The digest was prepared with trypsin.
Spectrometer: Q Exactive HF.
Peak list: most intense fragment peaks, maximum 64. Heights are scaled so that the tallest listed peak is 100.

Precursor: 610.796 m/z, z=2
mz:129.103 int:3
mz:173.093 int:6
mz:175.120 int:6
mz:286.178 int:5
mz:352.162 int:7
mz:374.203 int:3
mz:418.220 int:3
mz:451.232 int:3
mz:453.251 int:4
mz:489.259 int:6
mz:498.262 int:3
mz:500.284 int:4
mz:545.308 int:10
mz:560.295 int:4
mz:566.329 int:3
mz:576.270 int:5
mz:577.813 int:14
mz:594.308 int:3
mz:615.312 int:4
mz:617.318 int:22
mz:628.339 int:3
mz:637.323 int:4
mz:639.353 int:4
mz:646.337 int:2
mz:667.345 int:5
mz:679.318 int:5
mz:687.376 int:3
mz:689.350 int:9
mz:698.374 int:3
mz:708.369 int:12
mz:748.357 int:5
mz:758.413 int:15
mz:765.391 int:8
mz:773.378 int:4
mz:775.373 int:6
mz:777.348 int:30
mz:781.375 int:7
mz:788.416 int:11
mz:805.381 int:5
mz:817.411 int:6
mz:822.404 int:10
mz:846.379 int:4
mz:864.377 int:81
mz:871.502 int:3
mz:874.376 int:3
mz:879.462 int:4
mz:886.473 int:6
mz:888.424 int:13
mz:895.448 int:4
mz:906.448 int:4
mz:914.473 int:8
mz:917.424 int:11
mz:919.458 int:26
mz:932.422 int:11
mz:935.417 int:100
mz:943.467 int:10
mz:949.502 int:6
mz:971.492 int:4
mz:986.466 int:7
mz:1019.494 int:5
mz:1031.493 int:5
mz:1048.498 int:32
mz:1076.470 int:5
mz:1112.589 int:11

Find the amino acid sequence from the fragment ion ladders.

The uncharged mass of the precursor at m/z 610.796 (2+) is 1219.577 Da.

Take water plus a proton (19.018) as the start and read the y series from the C-terminus:
y1 175.120: +156.102 = R
y3 418.220: +243.100 = a mass that would fit D + Q, or E + N, or G + W
y4 489.259: +71.039 = A
y5 560.295: +71.036 = A
y6 617.318: +57.023 = G
y7 777.348: +160.030 = C(+57.02)
y8 864.377: +87.029 = S
y9 935.417: +71.040 = A
y10 1048.498: +113.081 = L/I
Between the last y ion and the whole peptide (MH+): 172.09 = a mass that would fit A + T

Series: b; read from: N-terminus; start: a proton (1.007):
b2 173.093: +172.086 = a mass that would fit A + T
b3 286.178: +113.085 = L/I

Sequence with mass gaps: [gap 172.086]LASC[Carbamidomethyl]GAA[gap 243.100]R. Read L as L or I.

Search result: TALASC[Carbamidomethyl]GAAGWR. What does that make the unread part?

172.086 Da is TA, whose residues add up to 172.085.
243.100 Da is GW, whose residues add up to 243.101.
Whole peptide: calculated 1219.577 Da, measured 1219.577.

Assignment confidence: 99%
Marked peaks: {"935.417": "y9+", "864.377": "y8+", "1048.498": "y10+", "777.348": "y7+", "617.318": "y6+", "489.259": "y4+", "175.120": "y1+", "173.093": "b2+", "286.178": "b3+", "560.295": "y5+", "418.220": "y3+"}
Likely also present: M[Oxidation]DSIAAADAAIR/2 at m/z 610.80, with y5+ 545.308, y7+ 687.376, y8+ 758.413, y9+ 871.502